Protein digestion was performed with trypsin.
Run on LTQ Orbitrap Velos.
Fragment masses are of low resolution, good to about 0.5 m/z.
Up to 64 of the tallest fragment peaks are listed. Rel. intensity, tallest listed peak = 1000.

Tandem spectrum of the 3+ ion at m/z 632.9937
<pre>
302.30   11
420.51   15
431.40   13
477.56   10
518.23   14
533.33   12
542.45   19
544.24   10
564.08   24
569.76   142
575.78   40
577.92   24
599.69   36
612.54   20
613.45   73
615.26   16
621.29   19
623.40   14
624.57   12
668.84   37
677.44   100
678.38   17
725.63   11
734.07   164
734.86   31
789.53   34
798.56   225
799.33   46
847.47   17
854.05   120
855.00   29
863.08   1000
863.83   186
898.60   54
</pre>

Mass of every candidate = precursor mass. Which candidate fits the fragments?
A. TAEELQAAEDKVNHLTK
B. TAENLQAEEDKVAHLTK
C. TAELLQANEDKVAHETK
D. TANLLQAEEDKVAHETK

A = TAEELQAAEDKVNHLTK. Matched b and y fragment ions: 14 for A, 8 for B, 5 for C and 2 for D.

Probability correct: 0.99
Fragment ions: 569.76 is y_15-H2O 3+ or y_10-NH3 2+, 575.78 is y_15 3+, 577.92 is y_10 2+, 613.45 is y_11 2+, 677.44 is y_12 2+, 734.07 is y_13 2+, 789.53 is y_14-H2O 2+, 798.56 is y_14 2+, 854.05 is y_15-H2O 2+, 863.08 is y_15 2+, 898.60 is y_16 2+